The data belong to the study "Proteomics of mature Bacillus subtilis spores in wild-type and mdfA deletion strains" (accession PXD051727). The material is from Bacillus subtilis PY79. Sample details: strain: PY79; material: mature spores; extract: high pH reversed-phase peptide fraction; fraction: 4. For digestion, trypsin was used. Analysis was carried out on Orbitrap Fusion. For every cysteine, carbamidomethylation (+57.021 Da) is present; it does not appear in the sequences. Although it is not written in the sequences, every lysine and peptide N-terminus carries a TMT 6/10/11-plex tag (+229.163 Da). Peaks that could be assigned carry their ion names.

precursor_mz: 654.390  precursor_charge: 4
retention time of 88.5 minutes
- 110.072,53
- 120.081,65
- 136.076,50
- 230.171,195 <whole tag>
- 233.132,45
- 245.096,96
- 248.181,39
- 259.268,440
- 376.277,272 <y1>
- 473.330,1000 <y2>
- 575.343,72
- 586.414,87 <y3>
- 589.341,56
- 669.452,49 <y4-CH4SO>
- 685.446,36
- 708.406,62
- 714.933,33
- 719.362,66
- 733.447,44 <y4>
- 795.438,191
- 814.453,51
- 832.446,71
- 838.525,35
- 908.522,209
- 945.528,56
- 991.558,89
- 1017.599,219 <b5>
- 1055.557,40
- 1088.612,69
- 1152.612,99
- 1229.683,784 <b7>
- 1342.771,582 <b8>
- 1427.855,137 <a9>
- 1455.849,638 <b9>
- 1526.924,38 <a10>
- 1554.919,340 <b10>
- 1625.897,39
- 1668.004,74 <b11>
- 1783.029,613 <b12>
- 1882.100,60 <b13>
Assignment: AETEKPDLIVLDVM(+15.99)LPK
Probability: 99%
Mods: oxidation on M14
Elemental formula: C110[13C]12H207N22[15N]3O34S
Calculated mass: 2613.5272 Da
Matched intensity: 71%
Protein's organism: Bacillus subtilis
Neutral mass: 2613.531 Da